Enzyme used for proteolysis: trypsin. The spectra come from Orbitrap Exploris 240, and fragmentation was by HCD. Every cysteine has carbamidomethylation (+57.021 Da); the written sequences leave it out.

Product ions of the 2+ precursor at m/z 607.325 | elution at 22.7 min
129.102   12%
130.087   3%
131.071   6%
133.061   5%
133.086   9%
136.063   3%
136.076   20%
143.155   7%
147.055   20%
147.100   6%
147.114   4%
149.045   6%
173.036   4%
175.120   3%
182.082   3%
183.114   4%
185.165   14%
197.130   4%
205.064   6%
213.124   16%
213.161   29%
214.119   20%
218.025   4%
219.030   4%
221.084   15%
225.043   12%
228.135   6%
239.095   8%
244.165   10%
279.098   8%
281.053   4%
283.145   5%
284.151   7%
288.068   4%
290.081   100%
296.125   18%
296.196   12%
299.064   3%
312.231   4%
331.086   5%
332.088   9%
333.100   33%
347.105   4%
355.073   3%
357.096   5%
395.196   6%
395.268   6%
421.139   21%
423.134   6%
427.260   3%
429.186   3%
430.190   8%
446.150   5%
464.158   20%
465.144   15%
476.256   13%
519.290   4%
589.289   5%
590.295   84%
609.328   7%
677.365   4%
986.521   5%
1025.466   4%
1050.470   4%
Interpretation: INSNDELALPK
Estimated confidence: very likely
Monoisotopic mass: 1212.6350 Da
Backbone bonds with an ion: 3 of 10
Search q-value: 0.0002
Order not shown by the fragments: I1-N2, S3-L9
Labelled peaks: 129.102 [y1-18], 130.087 [y1-17], 147.114 [y1], 228.135 [b2], 244.165 [y2], 986.521 [y9]